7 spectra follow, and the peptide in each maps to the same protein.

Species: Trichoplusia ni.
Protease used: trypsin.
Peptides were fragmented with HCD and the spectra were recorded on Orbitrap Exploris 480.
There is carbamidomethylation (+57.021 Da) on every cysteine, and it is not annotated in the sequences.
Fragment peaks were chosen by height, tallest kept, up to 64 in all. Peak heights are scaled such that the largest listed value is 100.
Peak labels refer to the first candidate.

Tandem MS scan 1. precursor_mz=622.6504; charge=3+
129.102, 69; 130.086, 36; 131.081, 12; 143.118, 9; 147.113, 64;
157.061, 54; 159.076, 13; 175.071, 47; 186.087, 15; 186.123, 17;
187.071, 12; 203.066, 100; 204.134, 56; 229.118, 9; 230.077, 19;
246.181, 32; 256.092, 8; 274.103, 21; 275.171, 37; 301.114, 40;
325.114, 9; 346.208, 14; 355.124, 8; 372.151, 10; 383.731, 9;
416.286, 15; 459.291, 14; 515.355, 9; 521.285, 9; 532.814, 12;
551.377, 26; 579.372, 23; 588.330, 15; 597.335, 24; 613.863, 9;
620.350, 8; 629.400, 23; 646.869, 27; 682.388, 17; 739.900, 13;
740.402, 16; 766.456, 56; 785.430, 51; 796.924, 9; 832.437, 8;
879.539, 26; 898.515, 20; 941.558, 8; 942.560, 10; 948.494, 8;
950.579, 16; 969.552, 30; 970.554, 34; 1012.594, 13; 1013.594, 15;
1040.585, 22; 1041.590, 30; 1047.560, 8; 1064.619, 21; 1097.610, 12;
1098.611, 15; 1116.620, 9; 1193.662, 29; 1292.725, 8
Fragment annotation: 129.102: y1-H2O, 130.086: y1-NH3, 147.113: y1, 159.076: DA-CO internal, 175.071: a2, 186.087: AN internal, 187.071: DA internal, 203.066: b2, 229.118: VE internal, 230.077: ND internal, 246.181: y2, 256.092: b3-H2O, 274.103: b3, 301.114: DAN internal, 372.151: ANDA internal, 383.731: y7²⁺, 416.286: y4, 515.355: y5, 532.814: y10²⁺, 588.330: y11-H2O²⁺, 597.335: y11²⁺, 629.400: y6, 646.869: y12²⁺, 682.388: y13²⁺, 739.900: y14²⁺, 740.402: y14²⁺ M+1, 766.456: y7, 796.924: y15²⁺, 832.437: y16²⁺, 879.539: y8, 950.579: y9, 1064.619: y10, 1193.662: y11, 1292.725: y12
Proposed peptide: SDANDAVENAIHNVGIVK 99%

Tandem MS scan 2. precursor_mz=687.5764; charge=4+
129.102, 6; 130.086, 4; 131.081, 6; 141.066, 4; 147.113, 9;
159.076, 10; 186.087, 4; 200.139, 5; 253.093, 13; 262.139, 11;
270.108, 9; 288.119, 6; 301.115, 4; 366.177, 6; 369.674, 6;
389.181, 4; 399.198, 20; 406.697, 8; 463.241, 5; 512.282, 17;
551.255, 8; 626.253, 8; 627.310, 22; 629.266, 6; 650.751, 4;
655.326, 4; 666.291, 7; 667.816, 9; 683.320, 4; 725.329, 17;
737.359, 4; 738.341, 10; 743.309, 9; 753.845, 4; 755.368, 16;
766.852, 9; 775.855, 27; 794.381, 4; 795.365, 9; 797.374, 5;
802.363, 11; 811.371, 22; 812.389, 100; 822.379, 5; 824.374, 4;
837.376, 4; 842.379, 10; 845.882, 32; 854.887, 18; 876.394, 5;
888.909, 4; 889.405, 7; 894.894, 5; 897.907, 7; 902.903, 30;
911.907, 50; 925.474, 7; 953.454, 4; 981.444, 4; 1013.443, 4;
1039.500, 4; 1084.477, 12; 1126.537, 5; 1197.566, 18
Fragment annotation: 129.102: y1-H2O, 130.086: y1-NH3, 131.081: a2, 141.066: b2-H2O, 147.113: y1, 159.076: b2, 186.087: NA internal, 253.093: HD internal, 262.139: y2, 270.108: b3-H2O, 288.119: b3, 301.115: GQD internal, 366.177: IHD internal, 369.674: y6-NH3²⁺, 399.198: y3, 406.697: y7²⁺, 463.241: y8²⁺, 512.282: y4, 627.310: y5, 629.266: b6, 667.816: b13²⁺, 683.320: precursor-NH3⁴⁺, 725.329: b14²⁺, 737.359: y6-H2O, 738.341: y6-NH3, 743.309: b7, 755.368: y6, 766.852: b15-H2O²⁺, 775.855: b15²⁺, 794.381: y7-H2O, 795.365: y7-NH3, 802.363: b16-H2O²⁺, 811.371: b16²⁺, 812.389: y7, 824.374: b8-H2O, 842.379: b8, 845.882: b17-H2O²⁺, 854.887: b17²⁺, 902.903: b18-H2O²⁺, 911.907: b18²⁺, 925.474: y8, 953.454: y18²⁺, 1013.443: b10, 1084.477: b11, 1197.566: b12
Proposed peptide: ASEFGHNVGNAIHDTASNIGQDLHDK 99%

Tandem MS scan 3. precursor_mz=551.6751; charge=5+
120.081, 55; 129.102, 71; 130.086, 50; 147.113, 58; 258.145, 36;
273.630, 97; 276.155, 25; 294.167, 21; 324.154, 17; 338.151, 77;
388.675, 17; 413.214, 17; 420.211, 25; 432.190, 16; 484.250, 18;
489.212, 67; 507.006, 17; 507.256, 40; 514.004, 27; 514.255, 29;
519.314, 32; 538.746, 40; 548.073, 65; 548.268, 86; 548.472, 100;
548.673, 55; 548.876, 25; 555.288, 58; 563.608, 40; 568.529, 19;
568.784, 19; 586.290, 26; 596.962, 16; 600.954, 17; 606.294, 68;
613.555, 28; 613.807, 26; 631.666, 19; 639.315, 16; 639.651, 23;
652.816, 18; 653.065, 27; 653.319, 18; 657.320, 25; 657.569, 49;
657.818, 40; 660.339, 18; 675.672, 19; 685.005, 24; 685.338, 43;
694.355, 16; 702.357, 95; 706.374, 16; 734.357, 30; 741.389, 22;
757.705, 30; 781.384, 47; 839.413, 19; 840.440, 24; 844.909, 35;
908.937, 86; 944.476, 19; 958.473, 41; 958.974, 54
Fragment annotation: 120.081: immonium F, 129.102: y1-H2O, 130.086: y1-NH3, 147.113: y1, 258.145: y2-H2O, 273.630: b4²⁺, 276.155: y2, 294.167: b2, 338.151: b5²⁺, 388.675: b6²⁺, 413.214: y3, 420.211: y7²⁺, 432.190: b7²⁺, 484.250: y4, 489.212: b8²⁺, 538.746: b9²⁺, 548.073: precursor-H2O⁵⁺, 548.268: precursor-NH3⁵⁺, 548.472: precursor-NH3⁵⁺ M+1, 548.673: precursor-NH3⁵⁺ M+2, 548.876: precursor-NH3⁵⁺ M+3, 555.288: y5, 563.608: b14³⁺, 606.294: b15³⁺, 639.315: b16³⁺, 639.651: b16³⁺ M+1, 660.339: y17³⁺, 685.005: b17³⁺, 685.338: b17³⁺ M+1, 702.357: y6, 757.705: b19³⁺, 781.384: b20³⁺, 839.413: y7, 844.909: b14²⁺, 908.937: b15²⁺, 958.473: b16²⁺, 958.974: b16²⁺ M+1
Proposed peptide: HRHDETSNVVDRIEQVHFAAHEK 99%

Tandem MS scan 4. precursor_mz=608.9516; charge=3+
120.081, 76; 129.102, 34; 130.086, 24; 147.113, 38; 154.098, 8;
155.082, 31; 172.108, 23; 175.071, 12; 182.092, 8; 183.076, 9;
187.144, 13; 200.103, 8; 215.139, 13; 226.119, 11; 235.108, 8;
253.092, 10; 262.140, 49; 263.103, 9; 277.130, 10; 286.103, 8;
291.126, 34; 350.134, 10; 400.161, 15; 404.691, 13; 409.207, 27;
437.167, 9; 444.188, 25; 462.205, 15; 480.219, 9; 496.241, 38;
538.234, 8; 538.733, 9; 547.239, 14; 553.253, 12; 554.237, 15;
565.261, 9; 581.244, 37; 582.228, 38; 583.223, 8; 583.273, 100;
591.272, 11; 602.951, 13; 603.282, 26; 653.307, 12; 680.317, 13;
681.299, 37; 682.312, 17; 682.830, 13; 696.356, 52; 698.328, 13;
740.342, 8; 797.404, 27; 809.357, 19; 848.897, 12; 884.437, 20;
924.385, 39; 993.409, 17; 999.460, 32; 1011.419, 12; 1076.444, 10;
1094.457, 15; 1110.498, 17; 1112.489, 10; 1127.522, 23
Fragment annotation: 120.081: immonium F, 129.102: y1-H2O, 130.086: y1-NH3, 147.113: y1, 172.108: a2, 175.071: SS internal, 182.092: b2-H2O, 183.076: b2-NH3, 187.144: TL-CO internal, 200.103: b2, 215.139: TL internal, 235.108: SF internal, 253.092: DH internal, 262.140: y2, 263.103: FD internal, 291.126: b5-H2O²⁺, 350.134: SFD internal, 400.161: FDH internal, 404.691: b7-H2O²⁺, 409.207: y3, 437.167: SSFD internal, 444.188: b4-H2O, 480.219: DHVQ internal, 496.241: y4, 565.261: y5-H2O, 581.244: b5-H2O, 582.228: b5-NH3, 583.273: y5, 602.951: precursor-H2O³⁺, 603.282: precursor-NH3³⁺, 680.317: b6-H2O, 681.299: b6-NH3, 696.356: y6, 698.328: b6, 797.404: y7, 809.357: b7-NH3, 848.897: y15²⁺, 884.437: y8, 924.385: b8-NH3, 999.460: y9, 1011.419: b9-NH3, 1110.498: y10-NH3, 1127.522: y10
Proposed peptide: QAFDHVQDSTLSSFDK 99%

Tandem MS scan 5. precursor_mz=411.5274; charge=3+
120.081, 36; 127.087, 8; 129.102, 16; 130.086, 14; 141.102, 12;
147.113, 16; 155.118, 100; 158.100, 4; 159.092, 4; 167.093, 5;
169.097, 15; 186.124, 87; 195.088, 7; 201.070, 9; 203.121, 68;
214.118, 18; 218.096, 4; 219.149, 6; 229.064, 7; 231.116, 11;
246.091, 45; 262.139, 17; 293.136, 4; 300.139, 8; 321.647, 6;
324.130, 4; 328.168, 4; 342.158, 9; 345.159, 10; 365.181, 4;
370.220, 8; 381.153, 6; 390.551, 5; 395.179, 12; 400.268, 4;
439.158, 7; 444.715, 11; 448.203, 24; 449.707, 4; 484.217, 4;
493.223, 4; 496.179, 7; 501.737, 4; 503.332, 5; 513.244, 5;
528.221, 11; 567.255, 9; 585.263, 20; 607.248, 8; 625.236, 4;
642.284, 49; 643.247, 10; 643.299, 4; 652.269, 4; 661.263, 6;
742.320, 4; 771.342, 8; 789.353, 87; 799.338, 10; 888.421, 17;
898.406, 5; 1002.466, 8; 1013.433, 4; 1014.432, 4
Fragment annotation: 120.081: immonium F, 129.102: y1-H2O, 130.086: y1-NH3, 147.113: y1, 167.093: GH-CO internal, 186.124: NV-CO internal, 195.088: GH internal, 203.121: a2, 214.118: NV internal, 218.096: MN-CO internal, 231.116: b2, 246.091: MN internal, 262.139: y2, 293.136: y5²⁺, 321.647: y6²⁺, 324.130: HGE internal, 342.158: FGH internal, 345.159: b3, 381.153: GHGE internal, 395.179: y7²⁺, 439.158: HGED internal, 444.715: y8²⁺, 448.203: y4, 493.223: y9-NH3²⁺, 501.737: y9²⁺, 567.255: y10²⁺, 585.263: y5, 642.284: y6, 771.342: y7-H2O, 789.353: y7, 888.421: y8, 1002.466: y9
Proposed peptide: VMNVFGHGEDK 99%

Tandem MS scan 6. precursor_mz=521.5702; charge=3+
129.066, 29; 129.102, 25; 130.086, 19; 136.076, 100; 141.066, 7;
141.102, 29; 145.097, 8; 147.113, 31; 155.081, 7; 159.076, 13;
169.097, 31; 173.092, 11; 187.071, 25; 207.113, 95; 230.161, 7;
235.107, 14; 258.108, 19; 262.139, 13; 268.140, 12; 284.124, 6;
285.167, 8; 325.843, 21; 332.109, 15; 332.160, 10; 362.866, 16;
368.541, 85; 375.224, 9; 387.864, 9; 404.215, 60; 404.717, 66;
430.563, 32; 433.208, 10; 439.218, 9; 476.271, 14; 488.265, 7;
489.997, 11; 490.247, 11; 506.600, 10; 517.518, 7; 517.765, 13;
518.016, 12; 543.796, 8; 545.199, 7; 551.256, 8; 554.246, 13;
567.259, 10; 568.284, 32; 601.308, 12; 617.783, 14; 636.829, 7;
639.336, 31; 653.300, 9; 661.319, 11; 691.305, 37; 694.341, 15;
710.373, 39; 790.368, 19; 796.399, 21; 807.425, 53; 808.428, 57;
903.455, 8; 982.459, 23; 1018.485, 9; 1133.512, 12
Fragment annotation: 129.066: b2, 129.102: y1-H2O, 130.086: y1-NH3, 136.076: immonium Y, 147.113: y1, 258.108: b3, 332.109: TDD internal, 439.218: y3, 545.199: HDYE internal, 554.246: y4, 567.259: y9²⁺, 617.783: y10²⁺, 653.300: y11²⁺, 691.305: y5, 790.368: y6, 903.455: y7, 1018.485: y8, 1133.512: y9
Proposed peptide: AGEATDDLVHDYEK 99%

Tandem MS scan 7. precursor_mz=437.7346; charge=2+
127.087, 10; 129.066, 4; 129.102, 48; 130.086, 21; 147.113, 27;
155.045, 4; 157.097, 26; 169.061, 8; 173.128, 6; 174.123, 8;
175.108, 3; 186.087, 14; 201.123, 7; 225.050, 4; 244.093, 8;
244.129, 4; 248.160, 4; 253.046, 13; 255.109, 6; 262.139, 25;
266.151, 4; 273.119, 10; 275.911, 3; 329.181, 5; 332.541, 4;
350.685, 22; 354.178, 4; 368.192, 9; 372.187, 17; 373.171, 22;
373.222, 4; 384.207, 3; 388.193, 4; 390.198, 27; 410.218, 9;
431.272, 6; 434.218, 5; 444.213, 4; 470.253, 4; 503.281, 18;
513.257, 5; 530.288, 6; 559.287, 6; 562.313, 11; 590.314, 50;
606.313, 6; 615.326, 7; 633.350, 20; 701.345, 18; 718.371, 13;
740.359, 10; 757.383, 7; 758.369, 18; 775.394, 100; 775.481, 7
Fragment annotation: 129.102: a2, 130.086: y1-NH3, 147.113: y1, 157.097: b2, 173.128: SI-CO internal, 186.087: GQ internal, 201.123: SI internal, 244.093: QD internal, 244.129: y2-H2O, 255.109: GQS-H2O internal, 262.139: y2, 273.119: GQS internal, 329.181: QSI internal, 350.685: y6-H2O²⁺, 354.178: b4-H2O, 372.187: b4, 373.171: y3-NH3, 390.198: y3, 503.281: y4, 590.314: y5, 701.345: y6-NH3, 718.371: y6, 757.383: y7-H2O, 758.369: y7-NH3, 775.394: y7
Proposed peptide: VGQSIQDK 99%

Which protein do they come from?
Ankyrin-1-like isoform X1 (LOC113497879, A0A7E5VYS0).